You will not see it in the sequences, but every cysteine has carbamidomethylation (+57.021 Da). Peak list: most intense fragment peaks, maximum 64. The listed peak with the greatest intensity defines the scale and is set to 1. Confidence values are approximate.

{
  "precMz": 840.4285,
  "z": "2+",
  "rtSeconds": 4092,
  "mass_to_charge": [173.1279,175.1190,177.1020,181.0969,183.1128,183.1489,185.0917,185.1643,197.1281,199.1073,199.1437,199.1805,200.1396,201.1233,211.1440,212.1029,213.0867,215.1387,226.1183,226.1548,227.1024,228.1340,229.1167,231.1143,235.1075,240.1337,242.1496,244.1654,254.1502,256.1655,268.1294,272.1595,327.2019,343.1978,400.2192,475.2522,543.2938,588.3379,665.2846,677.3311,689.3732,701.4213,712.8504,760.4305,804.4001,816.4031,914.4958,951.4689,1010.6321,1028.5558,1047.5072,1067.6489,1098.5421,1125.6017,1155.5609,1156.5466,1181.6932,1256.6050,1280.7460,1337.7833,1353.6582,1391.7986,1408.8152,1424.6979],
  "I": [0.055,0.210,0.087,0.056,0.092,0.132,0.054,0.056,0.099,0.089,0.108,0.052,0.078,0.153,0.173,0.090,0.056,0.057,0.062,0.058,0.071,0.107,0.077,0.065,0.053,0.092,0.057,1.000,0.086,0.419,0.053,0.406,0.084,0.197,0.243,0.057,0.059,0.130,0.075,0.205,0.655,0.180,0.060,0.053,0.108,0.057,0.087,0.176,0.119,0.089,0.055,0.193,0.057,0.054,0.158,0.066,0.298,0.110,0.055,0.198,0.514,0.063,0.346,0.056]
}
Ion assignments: [(175.1190, "y1"), (226.1183, "int(PAG)"), (256.1655, "b3"), (327.2019, "b4"), (677.3311, "y13^2+"), (689.3732, "y7"), (712.8504, "y14^2+"), (804.4001, "y8"), (951.4689, "y9"), (1098.5421, "y10"), (1155.5609, "y11"), (1256.6050, "y12"), (1353.6582, "y13"), (1424.6979, "y14")]
Shortlist:
1. GVVAPTGFFDPAGFAAR (firm)
Calculated monoisotopic mass: 1678.8467 Da
Error: -2.6 ppm
Protein: Protein fucoxanthin chlorophyll a/c protein (Lhcx2, B7FR60)
Protein positions: 32-48
Species: Phaeodactylum tricornutum
Measured neutral mass: 1678.842 Da
Cleavage: one end was not made by the enzyme

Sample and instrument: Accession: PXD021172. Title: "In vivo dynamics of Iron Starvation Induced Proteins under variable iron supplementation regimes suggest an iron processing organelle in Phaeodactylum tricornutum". The sample was obtained from Phaeodactylum tricornutum. The sample: material: cells. Digestion: trypsin. Recorded on Q Exactive Plus.